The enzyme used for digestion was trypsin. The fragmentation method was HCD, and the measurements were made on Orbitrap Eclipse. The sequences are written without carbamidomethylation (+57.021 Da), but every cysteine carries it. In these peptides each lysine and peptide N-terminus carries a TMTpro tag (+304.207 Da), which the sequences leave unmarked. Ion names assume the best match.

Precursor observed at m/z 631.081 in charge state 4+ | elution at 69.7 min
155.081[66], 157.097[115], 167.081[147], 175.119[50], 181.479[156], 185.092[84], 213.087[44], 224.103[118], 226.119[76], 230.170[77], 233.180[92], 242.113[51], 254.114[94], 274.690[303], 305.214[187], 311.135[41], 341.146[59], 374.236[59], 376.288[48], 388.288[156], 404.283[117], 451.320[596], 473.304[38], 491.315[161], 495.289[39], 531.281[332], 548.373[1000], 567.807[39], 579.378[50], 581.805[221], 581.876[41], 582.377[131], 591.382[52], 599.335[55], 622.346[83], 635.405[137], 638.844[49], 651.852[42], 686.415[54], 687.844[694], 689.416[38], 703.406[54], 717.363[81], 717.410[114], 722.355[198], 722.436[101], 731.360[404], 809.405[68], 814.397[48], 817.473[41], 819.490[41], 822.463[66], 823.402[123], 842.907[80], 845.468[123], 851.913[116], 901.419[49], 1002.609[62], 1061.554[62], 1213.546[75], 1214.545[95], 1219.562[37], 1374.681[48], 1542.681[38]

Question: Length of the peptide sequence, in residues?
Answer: The peptide is 19 residues long.

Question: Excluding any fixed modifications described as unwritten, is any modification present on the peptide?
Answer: The answer is no.

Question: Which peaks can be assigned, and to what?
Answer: 451.320 is y1+ +K | 548.373 is y2+ +P | 274.690 is y2++ | 635.405 is y3+ +S | 722.436 is y4+ +S | 819.490 is y5+ +P | 1061.554 is b7+ | 531.281 is b7++ | 581.805 is b8++ +T | 1374.681 is b10+ +PD | 687.844 is b10++ | 731.360 is b11++ +S | 823.402 is b13++ +PS | 851.913 is b14++ +G | 703.406 is b4-NH3+ | 722.355 is b11-H2O++ | 814.397 is b13-H2O++ | 842.907 is b14-H2O++ | 155.081 is int GP | 157.097 is int SP-CO | 167.081 is int SP-H2O | 185.092 is int SP | 213.087 is int PD | 224.103 is int PSG-H2O | 242.113 is int PSG | 305.214 is cleaved tag

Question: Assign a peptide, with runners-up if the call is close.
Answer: TASRPEDTPDSPSGPSSPK - high

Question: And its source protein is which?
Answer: F-actin-uncapping protein LRRC16A (Carmil1, Q6EDY6, Mus musculus), residues 1279 to 1297.